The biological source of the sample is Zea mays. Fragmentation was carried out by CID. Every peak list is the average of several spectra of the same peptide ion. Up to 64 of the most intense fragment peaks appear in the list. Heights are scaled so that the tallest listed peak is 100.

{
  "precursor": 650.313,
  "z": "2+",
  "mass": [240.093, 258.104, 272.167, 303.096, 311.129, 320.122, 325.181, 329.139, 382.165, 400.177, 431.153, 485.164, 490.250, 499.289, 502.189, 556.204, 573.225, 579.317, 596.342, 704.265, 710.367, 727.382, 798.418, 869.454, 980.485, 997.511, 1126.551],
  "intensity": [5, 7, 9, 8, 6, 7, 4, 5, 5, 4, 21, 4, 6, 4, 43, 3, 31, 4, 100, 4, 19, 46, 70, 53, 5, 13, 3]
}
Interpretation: [+42.0106]-MEQAAMPQVPR 99%
Monoisotopic mass: 1298.6111 Da
Fragment assignments: int. EQ-18 = 240.093 | int. EQ = 258.104 | y2 = 272.167 | b2 = 303.096 | int. EQA-18 = 311.129 | int. PQV = 325.181 | int. EQA = 329.139 | int. EQAA = 400.177 | b3 = 431.153 | b4-17 = 485.164 | y4 = 499.289 | b4 = 502.189 | b5-17 = 556.204 | b5 = 573.225 | y5-17 = 579.317 | y5 = 596.342 | b6 = 704.265 | y6 = 727.382 | y7 = 798.418 | y8 = 869.454 | y9-17 = 980.485 | y9 = 997.511 | y10 = 1126.551